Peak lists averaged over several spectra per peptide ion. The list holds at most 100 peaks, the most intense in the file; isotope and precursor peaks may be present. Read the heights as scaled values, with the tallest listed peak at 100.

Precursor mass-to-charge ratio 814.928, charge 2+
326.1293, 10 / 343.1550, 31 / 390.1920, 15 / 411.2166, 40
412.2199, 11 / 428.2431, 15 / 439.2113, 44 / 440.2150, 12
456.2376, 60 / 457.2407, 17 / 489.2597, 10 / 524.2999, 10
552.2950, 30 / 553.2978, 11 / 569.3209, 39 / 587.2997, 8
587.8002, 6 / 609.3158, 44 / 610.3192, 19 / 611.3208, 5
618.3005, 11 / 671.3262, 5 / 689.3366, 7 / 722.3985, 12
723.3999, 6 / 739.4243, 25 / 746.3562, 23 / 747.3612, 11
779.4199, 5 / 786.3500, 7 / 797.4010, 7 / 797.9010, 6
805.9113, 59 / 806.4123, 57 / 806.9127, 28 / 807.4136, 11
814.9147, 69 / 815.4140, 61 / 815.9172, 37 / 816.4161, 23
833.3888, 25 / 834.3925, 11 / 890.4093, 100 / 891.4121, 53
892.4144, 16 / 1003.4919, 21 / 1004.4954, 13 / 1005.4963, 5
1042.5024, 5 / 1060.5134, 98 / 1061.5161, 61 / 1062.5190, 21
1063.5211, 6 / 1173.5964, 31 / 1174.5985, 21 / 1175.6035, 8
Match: QVDIIGLGSGAEVDQK (almost certain)
PTMs: none
Formula: C69H117N19O26
Intensity explained: 94%
Cleavages seen: 11 of 15
Order not shown by the fragments: Q1-D3, D14-K16
Annotated peaks:
390.19  y3
489.26  y4
618.30  y5
689.34  y6
746.36  y7
833.39  y8
890.41  y9
1003.49  y10
1060.51  y11
1173.60  y12
587.30  y12++
343.16  b3
456.24  b4
569.32  b5
739.42  b7
671.33  y6-H2O
1042.50  y11-H2O
326.13  b3-NH3
439.21  b4-NH3
552.30  b5-NH3
609.32  b6-NH3
722.40  b7-NH3
779.42  b8-NH3
428.24  a4
805.91  precursor-H2O++
814.91  precursor++
440.22  b4-NH3 iso1
457.24  b4 iso1
553.30  b5-NH3 iso1
587.80  y12++ iso1
610.32  b6-NH3 iso1
611.32  b6-NH3 iso2
723.40  b7-NH3 iso1
747.36  y7 iso1
806.41  precursor-H2O++ iso1
806.91  precursor-H2O++ iso2
807.41  precursor-H2O++ iso3
815.41  precursor++ iso1
815.92  precursor++ iso2
816.42  precursor++ iso3
834.39  y8 iso1
891.41  y9 iso1
892.41  y9 iso2
1004.50  y10 iso1
1005.50  y10 iso2
1061.52  y11 iso1
1062.52  y11 iso2
1063.52  y11 iso3
1174.60  y12 iso1
1175.60  y12 iso2

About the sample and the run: The sample derives from Zea mays. Spectra were acquired by CID fragmentation.